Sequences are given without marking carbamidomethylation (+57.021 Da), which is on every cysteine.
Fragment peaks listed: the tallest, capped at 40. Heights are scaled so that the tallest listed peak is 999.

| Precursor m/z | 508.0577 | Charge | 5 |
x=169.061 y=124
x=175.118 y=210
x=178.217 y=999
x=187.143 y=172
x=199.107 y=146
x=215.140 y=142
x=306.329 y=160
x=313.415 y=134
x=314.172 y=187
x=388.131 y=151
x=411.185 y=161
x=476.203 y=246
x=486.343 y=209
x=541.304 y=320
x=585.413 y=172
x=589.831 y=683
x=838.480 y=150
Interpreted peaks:
- y1+, 175.118
- y4+, 486.343
- y5+, 585.413
- y9++, 541.304
- y10++, 589.831
Best match: MQSPHAK(gg)ESFTPTEEHVLVVR - 90%
Mods: a diglycine remnant of ubiquitin on K7
Molecular formula: C110H174N32O35S
Theoretical neutral mass: 2535.2540 Da
Residues the ladder does not order: M1-T11, T13-H16, L18-V20

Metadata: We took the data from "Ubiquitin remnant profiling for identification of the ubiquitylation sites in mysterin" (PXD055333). Species of origin: Homo sapiens. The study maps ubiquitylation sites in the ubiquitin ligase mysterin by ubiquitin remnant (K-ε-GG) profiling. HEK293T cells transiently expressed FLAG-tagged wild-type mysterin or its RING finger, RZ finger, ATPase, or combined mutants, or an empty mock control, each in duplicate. Conditions of this sample: strain: HEK293T; material: cells; genotype: mysterin wild type overexpression; extract: K-ε-GG ubiquitin remnant peptide enrichment. The peptides come from proteins digested with trypsin. Fragmentation was carried out by HCD, with Orbitrap Fusion Lumos as the instrument.